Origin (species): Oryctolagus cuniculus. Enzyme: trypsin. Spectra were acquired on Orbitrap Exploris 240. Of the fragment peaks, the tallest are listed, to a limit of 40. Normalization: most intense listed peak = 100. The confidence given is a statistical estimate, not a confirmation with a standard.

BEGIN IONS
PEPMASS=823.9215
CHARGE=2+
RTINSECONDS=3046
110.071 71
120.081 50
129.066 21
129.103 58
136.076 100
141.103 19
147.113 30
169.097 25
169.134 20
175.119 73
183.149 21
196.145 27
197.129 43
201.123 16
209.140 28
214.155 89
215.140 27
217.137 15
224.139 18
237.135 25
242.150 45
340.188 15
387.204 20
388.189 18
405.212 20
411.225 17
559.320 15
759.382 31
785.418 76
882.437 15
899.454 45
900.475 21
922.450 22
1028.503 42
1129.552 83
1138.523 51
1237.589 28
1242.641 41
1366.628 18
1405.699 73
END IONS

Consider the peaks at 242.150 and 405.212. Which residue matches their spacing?
The spacing of 163.062 matches tyrosine (Y), whose residue mass is 163.063.

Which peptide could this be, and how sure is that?
* QIYLTENPEEIAAR, firm, 99%

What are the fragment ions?
136.076 = imm Y; 214.155 = a2; 1129.552 = y10; 785.418 = y7; 175.119 = y1; 1405.699 = y12; 899.454 = y8; 242.150 = b2; 197.129 = int. LT-18; 1028.503 = y9; 1242.641 = y11; 215.140 = int. LT; 405.212 = b3; 387.204 = b3-18; 224.139 = b2-18; 388.189 = b3-17; 882.437 = y8-17; 559.320 = y5
Likely also present: APLEVSEYPC(cam)VEVR, charge 2, m/z 824.41; its peaks: 169.097 = b2; 411.225 = b4; 759.382 = y6; 922.450 = y7; 1138.523 = y9; 1237.589 = y10; 1366.628 = y11